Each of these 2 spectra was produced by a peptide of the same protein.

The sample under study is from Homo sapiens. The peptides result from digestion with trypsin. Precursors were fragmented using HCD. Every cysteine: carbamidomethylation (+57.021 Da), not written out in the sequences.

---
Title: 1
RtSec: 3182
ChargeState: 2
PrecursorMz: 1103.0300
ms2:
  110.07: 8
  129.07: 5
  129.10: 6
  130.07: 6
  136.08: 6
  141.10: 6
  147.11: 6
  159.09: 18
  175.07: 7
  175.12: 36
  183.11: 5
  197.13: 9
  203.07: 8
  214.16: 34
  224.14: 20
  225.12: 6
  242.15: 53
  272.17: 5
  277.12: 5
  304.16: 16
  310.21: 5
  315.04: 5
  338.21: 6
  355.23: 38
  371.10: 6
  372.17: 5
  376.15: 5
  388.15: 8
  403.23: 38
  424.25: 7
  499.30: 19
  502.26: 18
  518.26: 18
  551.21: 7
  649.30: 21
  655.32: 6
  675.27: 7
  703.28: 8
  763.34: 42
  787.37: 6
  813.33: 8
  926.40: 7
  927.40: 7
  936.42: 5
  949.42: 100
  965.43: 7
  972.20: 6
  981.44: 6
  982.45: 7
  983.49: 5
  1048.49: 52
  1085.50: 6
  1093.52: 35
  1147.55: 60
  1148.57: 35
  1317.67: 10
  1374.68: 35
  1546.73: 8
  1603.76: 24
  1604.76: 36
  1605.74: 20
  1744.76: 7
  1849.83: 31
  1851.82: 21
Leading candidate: QLISCGGDGGIVVWNMDVER
Chance of being right: 0.99
Fragment annotation:
- y7, 949.42
- y9, 1147.55
- b2, 242.15
- y8, 1048.49
- y6, 763.34
- y3, 403.23
- b3, 355.23
- y1, 175.12
- y15 isotope, 1604.76
- y12, 1374.68
- a2, 214.16
- y15, 1603.76
- y5, 649.30
- b2-18, 224.14
- immonium W, 159.09
- y4, 518.26
- y2, 304.16
- y11, 1317.67
- y14, 1546.73
- y18^2+, 982.45
- b10-18, 927.40
- b4-18, 424.25
- b3-17, 338.21
- b2-17, 225.12

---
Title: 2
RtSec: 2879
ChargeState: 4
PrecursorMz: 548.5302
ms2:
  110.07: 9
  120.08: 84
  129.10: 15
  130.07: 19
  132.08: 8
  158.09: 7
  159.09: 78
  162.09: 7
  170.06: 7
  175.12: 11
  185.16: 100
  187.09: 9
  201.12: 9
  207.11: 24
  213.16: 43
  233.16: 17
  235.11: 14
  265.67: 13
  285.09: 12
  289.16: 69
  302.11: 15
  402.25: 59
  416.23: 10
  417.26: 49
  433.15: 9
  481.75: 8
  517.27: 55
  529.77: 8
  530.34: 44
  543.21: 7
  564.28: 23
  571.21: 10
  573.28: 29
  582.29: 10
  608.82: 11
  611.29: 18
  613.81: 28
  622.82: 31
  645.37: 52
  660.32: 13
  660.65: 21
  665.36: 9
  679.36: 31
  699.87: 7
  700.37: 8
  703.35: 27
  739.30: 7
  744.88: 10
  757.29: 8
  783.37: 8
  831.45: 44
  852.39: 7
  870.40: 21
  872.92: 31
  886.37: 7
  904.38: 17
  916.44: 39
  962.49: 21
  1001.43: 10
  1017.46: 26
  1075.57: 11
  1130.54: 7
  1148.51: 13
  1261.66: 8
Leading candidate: VLFSGSSDHSVIMWDIGGRK
Chance of being right: 0.99
Fragment annotation:
- a2, 185.16
- immonium F, 120.08
- immonium W, 159.09
- y6, 645.37
- y4, 417.26
- y7, 831.45
- y5, 530.34
- b2, 213.16
- b17^2+, 916.44
- y16^2+, 872.92
- b10, 1017.46
- FS-28 internal, 207.11
- y18^3+ isotope, 660.65
- y8, 962.49
- y17^3+, 611.29
- WD internal, 302.11
- y1-18, 129.10
- FS internal, 235.11
- y18^3+, 660.32
- y5^2+, 265.67
- y9, 1075.57
- y16^3+, 582.29
- y7^2+, 416.23
- immonium H, 110.07
- MWD internal, 433.15
- y8^2+, 481.75
- y12^2+ isotope, 700.37
- y12^2+, 699.87

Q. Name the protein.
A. WD repeat and FYVE domain-containing protein 2 (WDFY2, Q96P53).

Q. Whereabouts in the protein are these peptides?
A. VLFSGSSDHSVIMWDIGGRK (213-232), QLISCGGDGGIVVWNMDVER (256-275).

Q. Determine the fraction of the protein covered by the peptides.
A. 40/400 residues (10%).